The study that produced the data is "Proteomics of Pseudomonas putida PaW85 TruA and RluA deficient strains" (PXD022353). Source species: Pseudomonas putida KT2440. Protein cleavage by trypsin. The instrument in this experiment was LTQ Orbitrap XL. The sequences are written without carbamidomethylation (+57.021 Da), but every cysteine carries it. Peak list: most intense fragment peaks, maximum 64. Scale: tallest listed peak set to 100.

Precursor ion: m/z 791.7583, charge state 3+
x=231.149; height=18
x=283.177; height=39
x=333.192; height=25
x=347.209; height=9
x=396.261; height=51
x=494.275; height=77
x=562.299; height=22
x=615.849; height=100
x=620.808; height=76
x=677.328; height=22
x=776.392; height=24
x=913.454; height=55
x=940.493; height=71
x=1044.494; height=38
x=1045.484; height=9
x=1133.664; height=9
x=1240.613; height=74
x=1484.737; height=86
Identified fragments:
283.177: internal PGK
333.192: y2
347.209: b3
396.261: internal PGKL
494.275: b4
562.299: y4
615.849: b11++
620.808: y10++
677.328: y5
776.392: y6
913.454: y7
940.493: y16++
1044.494: y8
1133.664: b10
1240.613: y10
1484.737: y12
Suggested sequence: KAFFPGKLPFPVMHVDTQWK
Probability correct: 99%
Runners-up: -
Modified residues: none | Chemical formula: C116H169N27O25S | Theoretical neutral mass: 2372.2504 Da | Share of listed intensity explained: 97% | Protein's organism: Pseudomonas putida | Precursor neutral mass: 2372.253 Da | Residues the ladder does not order: K1-F3, P5-L8, P9-F10, T17-Q18, W19-K20